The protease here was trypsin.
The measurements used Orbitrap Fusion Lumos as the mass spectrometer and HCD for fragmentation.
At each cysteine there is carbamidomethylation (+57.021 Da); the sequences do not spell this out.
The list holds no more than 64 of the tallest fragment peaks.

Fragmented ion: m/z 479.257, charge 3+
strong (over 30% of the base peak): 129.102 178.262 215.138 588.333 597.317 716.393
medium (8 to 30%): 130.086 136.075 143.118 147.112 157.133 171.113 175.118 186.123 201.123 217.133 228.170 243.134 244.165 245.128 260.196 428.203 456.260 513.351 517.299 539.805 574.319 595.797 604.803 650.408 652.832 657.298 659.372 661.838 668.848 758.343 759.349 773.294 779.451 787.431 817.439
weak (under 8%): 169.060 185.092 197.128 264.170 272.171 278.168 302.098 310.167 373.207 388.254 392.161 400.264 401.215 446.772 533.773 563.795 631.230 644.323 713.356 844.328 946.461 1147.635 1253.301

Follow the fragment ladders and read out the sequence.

The precursor has m/z 479.257 and charge 3+, which gives a neutral mass of 1434.749 Da.

y series, read from the C-terminus, starting from water plus a proton (19.018):
y1 147.112: +128.094 = K
y2 260.196: +113.084 = L/I
y3 388.254: +128.058 = Q
y4 517.299: +129.045 = E
y5 588.333: +71.034 = A
y6 659.372: +71.039 = A
y7 716.393: +57.021 = G
y8 817.439: +101.046 = T
Final y -> MH+: 618.32 = a stretch of undetermined residues

So far the sequence reads <gap 618.32>TGAAEQLK, with masses in place of the unread parts. I and L are not distinguished.

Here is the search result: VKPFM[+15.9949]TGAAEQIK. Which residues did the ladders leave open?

The gap of 618.32 is VKPFM[+15.9949], calculated 618.320.
The peptide's calculated mass is 1434.754 Da.

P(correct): 99%
Peak labels: 129.102: y1-H2O; 716.393: y7; 588.333: y5; 659.372: y6; 817.439: y8; 595.797: y11-H2O(2+); 604.803: y11(2+); 147.112: y1; 668.848: y12(2+); 517.299: y4; 130.086: y1-NH3; 228.170: b2; 260.196: y2; 392.161: int PFM[+15.9949]; 946.461: y9-H2O; 310.167: b5(2+); 388.254: y3